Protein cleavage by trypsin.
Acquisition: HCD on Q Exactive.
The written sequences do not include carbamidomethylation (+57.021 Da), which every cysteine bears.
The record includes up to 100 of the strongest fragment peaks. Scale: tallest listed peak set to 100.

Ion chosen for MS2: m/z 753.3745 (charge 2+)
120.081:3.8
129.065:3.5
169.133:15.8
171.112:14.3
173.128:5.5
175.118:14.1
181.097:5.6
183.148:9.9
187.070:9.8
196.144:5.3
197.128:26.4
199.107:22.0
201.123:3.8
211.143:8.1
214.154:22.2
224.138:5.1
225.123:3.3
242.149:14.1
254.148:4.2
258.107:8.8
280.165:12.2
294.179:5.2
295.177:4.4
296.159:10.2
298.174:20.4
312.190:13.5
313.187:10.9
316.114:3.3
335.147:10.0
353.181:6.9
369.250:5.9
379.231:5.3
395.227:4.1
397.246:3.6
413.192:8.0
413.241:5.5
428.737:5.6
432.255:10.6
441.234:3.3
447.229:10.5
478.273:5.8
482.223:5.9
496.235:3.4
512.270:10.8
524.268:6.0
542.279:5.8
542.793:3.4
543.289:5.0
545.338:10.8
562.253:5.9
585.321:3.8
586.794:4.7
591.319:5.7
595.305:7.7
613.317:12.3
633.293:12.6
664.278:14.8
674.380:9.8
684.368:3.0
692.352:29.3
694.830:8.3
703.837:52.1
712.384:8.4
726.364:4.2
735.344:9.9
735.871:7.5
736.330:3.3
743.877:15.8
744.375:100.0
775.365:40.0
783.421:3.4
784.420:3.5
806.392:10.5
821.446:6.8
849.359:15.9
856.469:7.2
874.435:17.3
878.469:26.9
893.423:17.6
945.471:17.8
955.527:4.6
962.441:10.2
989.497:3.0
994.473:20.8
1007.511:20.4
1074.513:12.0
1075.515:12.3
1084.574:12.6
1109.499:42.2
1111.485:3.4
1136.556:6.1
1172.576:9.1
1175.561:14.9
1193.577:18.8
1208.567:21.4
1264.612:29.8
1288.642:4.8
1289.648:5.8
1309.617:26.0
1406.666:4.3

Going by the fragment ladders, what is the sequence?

For precursor m/z 753.3745 and charge 2+: neutral mass 1504.734 Da.

The y series goes from the C-terminus, and its starting value is water plus a proton (19.018):
y1 175.118: +156.100 = R
y2 335.147: +160.029 = C(+57.02)
y4 595.305: +260.158 = tentatively F + L/I, order unknown
y5 692.352: +97.047 = P
y6 806.392: +114.040 = N
y7 893.423: +87.031 = S
y8 994.473: +101.050 = T
y9 1109.499: +115.026 = D
y10 1208.567: +99.068 = V
y11 1309.617: +101.050 = T
y12 1406.666: +97.049 = P
Last y ion to whole peptide (MH+): 99.08 = V

b series (read from the N-terminus; start 1.007, a proton):
b2 197.128: +196.121 = tentatively P + V, order unknown
b3 298.174: +101.046 = T
b4 397.246: +99.072 = V
b5 512.270: +115.024 = D
b6 613.317: +101.047 = T

Putting the steps together: VPTVDTSNP[260.158]CR. This is not a full sequence.

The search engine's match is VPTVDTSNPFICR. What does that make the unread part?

Gap 260.158 -> FI (260.152)
The peptide's calculated mass is 1504.734 Da.

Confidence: 99%
Fragment matches: y1 (175.118); y2 (335.147); y4 (595.305); y5 (692.352); y6 (806.392); y7 (893.423); y8 (994.473); y9 (1109.499); y10 (1208.567); y11 (1309.617); y12 (1406.666); y12++ (703.837); b2 (197.128); b3 (298.174); b4 (397.246); b5 (512.270); b6 (613.317); y12-H2O++ (694.830); b3-H2O (280.165); b4-H2O (379.231); a2 (169.133); a4 (369.250); a6 (585.321); immonium F (120.081)